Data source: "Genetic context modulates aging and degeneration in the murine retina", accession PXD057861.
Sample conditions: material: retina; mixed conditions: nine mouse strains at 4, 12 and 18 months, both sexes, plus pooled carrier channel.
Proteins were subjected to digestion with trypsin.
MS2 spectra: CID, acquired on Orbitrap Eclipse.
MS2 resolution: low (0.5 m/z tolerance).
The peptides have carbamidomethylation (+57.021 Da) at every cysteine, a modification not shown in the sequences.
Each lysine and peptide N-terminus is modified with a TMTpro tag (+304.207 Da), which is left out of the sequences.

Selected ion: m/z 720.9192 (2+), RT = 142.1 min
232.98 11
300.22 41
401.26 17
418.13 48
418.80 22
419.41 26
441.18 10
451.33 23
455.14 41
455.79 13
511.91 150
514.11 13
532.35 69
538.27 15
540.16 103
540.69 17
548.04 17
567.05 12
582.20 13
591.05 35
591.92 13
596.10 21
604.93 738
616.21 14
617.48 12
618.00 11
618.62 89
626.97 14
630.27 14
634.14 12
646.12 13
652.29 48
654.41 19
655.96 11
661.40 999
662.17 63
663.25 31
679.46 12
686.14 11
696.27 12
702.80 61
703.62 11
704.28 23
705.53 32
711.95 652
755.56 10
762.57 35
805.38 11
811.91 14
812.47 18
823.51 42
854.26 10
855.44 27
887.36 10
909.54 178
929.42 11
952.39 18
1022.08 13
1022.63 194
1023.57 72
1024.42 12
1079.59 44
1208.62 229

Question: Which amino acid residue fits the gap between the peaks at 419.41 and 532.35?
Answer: The distance between the peaks is 112.94, which fits the residue mass of leucine or isoleucine (L/I), 113.08.

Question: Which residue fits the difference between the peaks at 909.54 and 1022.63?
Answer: A difference of 113.09 is observed; it matches leucine or isoleucine (L/I), residue mass 113.08.

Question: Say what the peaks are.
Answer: 711.95 -> precursor-H2O++, 1208.62 -> b9, 1022.63 -> b7, 909.54 -> b6, 618.62 -> b3, 532.35 -> y5, 418.13 -> b1, 1079.59 -> b8, 823.51 -> y8, 762.57 -> b5, 705.53 -> b4, 419.41 -> y4

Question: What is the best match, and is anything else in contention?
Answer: LTVSGFLGELT (prob. 99%)

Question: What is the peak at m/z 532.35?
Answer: The peak at m/z 532.35 belongs to y5, i.e. the last 5 residues (LGELT), charge 1+.